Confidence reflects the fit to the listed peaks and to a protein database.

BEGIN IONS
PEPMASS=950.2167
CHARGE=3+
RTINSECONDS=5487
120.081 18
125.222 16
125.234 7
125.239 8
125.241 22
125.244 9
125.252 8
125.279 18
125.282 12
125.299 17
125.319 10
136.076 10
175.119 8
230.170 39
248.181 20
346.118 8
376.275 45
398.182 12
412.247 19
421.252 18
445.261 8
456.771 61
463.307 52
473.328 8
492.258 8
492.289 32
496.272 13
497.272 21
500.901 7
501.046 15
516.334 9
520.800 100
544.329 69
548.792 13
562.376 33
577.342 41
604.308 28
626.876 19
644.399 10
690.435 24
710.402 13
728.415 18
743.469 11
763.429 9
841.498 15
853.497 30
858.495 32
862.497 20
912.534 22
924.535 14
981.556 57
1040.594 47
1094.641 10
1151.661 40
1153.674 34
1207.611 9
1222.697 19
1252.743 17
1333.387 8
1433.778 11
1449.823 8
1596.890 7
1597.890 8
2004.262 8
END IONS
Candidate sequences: {"(+229.16)-AGSVPSLAAGLVFGGLAGLGAYQVSK(+229.16)": "near certain"}
Modified residues: a TMT 6/10/11-plex tag on the N-terminus and a TMT 6/10/11-plex tag on K26 | Chemical formula: C125[13C]8H216N30[15N]2O36 | Monoisotopic mass: 2847.6264 Da | Precursor error: +0.7 ppm | Backbone bonds with an ion: 19 of 25 | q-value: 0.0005 | Source protein: Transmembrane protein 14C (TMEM14C, A0A8C4YU42) | Measured neutral mass: 2847.628 Da | Stretches of unproven order: A1-S3, P5-S6, A9-G10, G14-L16
Labelled peaks:
ion	m/z
y1 +K(+229.16)	376.275
y2 +S	463.307
y3 +V	562.376
y4 +Q	690.435
y5 +Y	853.497
y6 +A	924.535
y7 +G	981.556
y8 +L	1094.641
y9 +G	1151.661
y10 +A	1222.697
y13 +GGL	1449.823
y14 +F	1596.890
b3 +(+229.16)-AGS	445.261
b4 +V	544.329
b6 +PS	728.415
b7 +L	841.498
b8 +A	912.534
b10 +AG	1040.594
b11 +L	1153.674
b12 +V	1252.743
b6-18	710.402
a4	516.334
internal-PSLAAG	497.272
imm F	120.081
imm Y	136.076
whole tag	230.170
y14 iso1	1597.890

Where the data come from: Sampled organism(s): Gadus morhua. Sample conditions: material: liver. Digest: trypsin. Spectra were recorded on Q Exactive using HCD fragmentation.